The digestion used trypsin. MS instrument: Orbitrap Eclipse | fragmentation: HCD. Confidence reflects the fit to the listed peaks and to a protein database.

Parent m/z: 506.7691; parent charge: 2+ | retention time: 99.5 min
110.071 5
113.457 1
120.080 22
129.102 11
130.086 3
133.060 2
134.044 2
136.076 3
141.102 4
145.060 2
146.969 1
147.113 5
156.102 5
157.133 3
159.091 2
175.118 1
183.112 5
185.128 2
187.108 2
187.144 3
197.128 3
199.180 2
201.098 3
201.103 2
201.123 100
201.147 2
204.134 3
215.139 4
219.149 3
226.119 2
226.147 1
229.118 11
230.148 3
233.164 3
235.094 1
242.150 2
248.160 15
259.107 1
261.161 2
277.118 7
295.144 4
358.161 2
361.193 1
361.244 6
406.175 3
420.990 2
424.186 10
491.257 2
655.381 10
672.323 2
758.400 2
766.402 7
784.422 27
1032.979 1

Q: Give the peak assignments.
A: 147.113 [y1] | 248.160 [y2] | 361.244 [y3] | 655.381 [y5] | 784.422 [y6] | 229.118 [b2] | 358.161 [b3] | 129.102 [y1-H2O] | 130.086 [y1-NH3] | 230.148 [y2-H2O] | 201.123 [a2] | 187.144 [int IT-CO] | 197.128 [int IT-H2O] | 215.139 [int IT] | 233.164 [int FI-CO] | 259.107 [int EF-H2O] | 261.161 [int FI] | 277.118 [int EF] | 295.144 [int FF] | 406.175 [int EFF-H2O] | 424.186 [int EFF] | 120.080 [imm F]

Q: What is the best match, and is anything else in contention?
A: DIEFFITK
Confidence: 98%

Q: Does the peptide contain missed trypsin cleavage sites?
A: It has none.

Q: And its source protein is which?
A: Epidermal growth factor receptor kinase substrate 8 (H671_8g19417, A0A061I028), residues 281 to 288; it is shared, with other genes numbering 1.